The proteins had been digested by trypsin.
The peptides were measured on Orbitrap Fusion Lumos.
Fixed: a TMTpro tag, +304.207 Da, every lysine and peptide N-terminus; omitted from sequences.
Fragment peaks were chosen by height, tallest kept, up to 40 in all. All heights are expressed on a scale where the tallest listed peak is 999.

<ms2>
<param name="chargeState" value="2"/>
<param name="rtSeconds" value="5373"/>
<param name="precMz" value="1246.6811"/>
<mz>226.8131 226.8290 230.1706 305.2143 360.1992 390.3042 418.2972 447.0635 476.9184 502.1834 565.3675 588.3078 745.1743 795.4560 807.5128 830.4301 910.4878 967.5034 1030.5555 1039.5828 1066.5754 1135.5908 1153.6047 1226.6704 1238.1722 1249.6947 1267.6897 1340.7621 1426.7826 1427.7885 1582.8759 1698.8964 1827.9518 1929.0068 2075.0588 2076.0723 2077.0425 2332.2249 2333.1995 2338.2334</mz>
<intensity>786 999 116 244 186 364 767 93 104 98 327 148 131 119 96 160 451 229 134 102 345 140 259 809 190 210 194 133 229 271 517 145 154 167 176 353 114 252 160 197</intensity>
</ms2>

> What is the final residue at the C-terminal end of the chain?
R, that is, arginine.

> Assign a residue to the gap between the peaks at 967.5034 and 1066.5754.
Gap 99.0720: valine (V), residue mass 99.0684.

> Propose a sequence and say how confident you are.
IFTEDGVSIPVTVIEVEANR 0.99

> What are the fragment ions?
360.20: y3+, 588.31: y5+, 830.43: y7+, 1030.56: y9+, 1226.67: y11+, 1426.78: y13+, 1582.88: y15+, 2075.06: y19+, 418.30: b1+, 565.37: b2+, 795.46: b4+, 910.49: b5+, 967.50: b6+, 1066.58: b7+, 1153.60: b8+, 1135.59: b8-H2O+, 390.30: a1+, 1238.17: prec-NH3++, 305.21: whole tag, 1427.79: y13+ iso1, 2076.07: y19+ iso1

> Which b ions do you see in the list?
b1, b2, b4, b5, b6, b7 and b8.

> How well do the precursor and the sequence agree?
The m/z calculates to 1246.6820, so the error is -0.7 ppm.

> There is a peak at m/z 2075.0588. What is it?
Peak at m/z 2075.0588, assigned y19+: the last 19 residues (FTEDGVSIPVTVIEVEANR), charge 1+.

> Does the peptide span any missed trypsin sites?
No, none.